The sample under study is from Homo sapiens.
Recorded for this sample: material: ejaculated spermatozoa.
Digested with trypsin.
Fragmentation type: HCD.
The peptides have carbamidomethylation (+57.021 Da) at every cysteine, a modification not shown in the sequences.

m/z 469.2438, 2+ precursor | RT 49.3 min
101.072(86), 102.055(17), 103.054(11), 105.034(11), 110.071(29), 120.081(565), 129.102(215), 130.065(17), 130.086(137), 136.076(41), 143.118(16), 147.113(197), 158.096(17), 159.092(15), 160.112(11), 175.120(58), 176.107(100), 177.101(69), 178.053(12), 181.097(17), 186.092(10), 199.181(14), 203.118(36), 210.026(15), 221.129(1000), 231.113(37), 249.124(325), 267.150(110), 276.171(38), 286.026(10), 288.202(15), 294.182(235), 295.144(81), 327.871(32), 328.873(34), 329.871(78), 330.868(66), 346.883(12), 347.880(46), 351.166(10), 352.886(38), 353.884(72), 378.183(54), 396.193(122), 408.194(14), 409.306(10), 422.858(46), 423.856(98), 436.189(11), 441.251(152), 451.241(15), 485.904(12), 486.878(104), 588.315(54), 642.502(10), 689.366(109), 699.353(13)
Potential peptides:
1. TFTFFFK, high
Mods: none; Formula: C50H64N8O10; Error: -1.6 ppm; Explained intensity: 72%; Bonds covered: 5 of 6; Source protein: MYCBP-associated protein (MYCBPAP, Q8TBZ2); Protein positions: 535-541; Order not fixed by the main ion series: T1-F2
Peaks accounted for:
| m/z | ion |
|---|---|
| 147.11 | y1 |
| 294.18 | y2 |
| 441.25 | y3 |
| 588.32 | y4 |
| 689.37 | y5 |
| 249.12 | b2 |
| 129.10 | y1-H2O |
| 130.09 | y1-NH3 |
| 276.17 | y2-H2O |
| 231.11 | b2-H2O |
| 221.13 | a2 |
| 267.15 | int. FF-CO |
| 295.14 | int. FF |
| 378.18 | int. FTF-H2O |
| 396.19 | int. FTF |
| 120.08 | immonium F |